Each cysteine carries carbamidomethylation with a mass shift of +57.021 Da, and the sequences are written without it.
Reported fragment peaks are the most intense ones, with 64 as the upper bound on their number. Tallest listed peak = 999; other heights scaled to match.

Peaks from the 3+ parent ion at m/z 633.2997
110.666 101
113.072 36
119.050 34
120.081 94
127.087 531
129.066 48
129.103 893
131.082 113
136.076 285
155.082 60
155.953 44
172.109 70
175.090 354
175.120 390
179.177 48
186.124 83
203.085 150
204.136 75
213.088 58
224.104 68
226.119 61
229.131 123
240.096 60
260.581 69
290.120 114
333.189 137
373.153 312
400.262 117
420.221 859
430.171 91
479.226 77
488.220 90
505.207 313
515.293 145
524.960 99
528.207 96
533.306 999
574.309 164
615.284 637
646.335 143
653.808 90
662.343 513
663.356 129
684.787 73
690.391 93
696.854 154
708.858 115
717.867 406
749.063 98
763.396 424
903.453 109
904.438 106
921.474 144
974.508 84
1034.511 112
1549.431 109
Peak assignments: {"175.120": "y1 +R", "333.189": "y3 +SA", "420.221": "y4 +S", "533.306": "y5 +I", "662.343": "y6 +E", "763.396": "y7 +T", "921.474": "y9 +GT", "203.085": "b2 +AM", "290.120": "b3 +S", "505.207": "b5 +SQ", "229.131": "y2-NH3", "515.293": "y5-H2O", "903.453": "y9-H2O", "904.438": "y9-NH3", "175.090": "a2"}
Sequence: AMSSQQNVMGTTEISSAR
Probability correct: 0.99
PTMs: none | Chemical formula: C74H128N24O30S2 | Calculated monoisotopic mass: 1896.8670 Da | Precursor error: +5.4 ppm | Backbone bonds with an ion: 10 of 17 | Source protein: Alsin (ALS2, Q96Q42) | Stretches of unproven order: A1-M2, S4-Q5, Q6-M9, G10-T11, S16-A17

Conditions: Sample source (organism): Homo sapiens. Fragmentation used: HCD.